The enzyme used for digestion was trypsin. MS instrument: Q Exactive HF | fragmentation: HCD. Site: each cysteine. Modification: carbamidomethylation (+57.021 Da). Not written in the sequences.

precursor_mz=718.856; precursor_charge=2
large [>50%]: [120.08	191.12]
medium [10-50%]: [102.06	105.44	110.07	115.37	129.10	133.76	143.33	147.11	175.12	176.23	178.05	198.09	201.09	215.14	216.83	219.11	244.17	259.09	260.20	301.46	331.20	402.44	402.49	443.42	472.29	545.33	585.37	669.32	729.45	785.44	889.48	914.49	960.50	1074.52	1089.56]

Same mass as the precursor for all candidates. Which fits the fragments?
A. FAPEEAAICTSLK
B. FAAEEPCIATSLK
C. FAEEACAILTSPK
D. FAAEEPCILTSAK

The peptide is FAEEACAILTSPK (C).

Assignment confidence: 99%
Fragment assignments:
E immonium 102.06
F immonium 120.08
y1-H2O 129.10
y1 147.11
a2 191.12
int AE 201.09
int LT 215.14
b2 219.11
y2 244.17
int EE 259.09
y3 331.20
y5 545.33
y7 729.45
y8 889.48
y9 960.50
y10 1089.56